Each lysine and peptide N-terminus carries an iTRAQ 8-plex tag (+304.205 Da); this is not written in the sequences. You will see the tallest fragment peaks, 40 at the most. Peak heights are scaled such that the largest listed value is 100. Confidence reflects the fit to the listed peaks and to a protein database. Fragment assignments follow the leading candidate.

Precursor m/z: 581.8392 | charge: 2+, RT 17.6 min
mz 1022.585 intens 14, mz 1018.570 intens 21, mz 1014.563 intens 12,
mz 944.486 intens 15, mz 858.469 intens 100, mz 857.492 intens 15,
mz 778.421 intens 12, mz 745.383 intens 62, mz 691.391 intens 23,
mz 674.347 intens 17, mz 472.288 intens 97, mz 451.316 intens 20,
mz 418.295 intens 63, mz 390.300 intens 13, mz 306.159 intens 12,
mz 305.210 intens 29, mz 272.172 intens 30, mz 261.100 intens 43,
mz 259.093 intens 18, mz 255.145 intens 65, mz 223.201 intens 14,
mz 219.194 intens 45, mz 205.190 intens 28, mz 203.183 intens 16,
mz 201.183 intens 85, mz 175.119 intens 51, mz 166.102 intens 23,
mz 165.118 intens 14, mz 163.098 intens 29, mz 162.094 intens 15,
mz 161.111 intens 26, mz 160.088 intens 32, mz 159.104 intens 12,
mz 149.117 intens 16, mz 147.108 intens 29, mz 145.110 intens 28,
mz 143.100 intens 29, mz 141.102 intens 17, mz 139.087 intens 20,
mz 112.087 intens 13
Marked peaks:
mz,ion
472.288,y4
255.145,y2-NH3
418.295,b1
745.383,y7
175.119,y1
272.172,y2
305.210,tag ion
691.391,b4
674.347,y6
390.300,a1
112.087,Imm-R-NH3
778.421,b5
Likeliest peptide: IASDSLPR [99%]
Mods: only the fixed ones | Monoisotopic mass: 1161.6660 Da | Bonds covered: 6 of 7 | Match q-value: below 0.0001 | Protein match: Purine-rich element-binding protein gamma (A0A3Q1GFT8) | Protein's organism: Acanthochromis polyacanthus | Observed mass: 1161.664 Da

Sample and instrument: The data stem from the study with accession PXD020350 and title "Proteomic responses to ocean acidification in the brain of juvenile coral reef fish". Taxonomy: Acanthochromis polyacanthus. Experimental condition: material: whole brain; time: juvenile, 5 weeks old; extract: protein, tryptic peptides, SCX fractionated; mixed channels: control and elevated CO2 (short-term, long-term, inter-generational) for sensitive and tolerant parental phenotypes. Protease: trypsin. The peptides were measured on Q Exactive HF.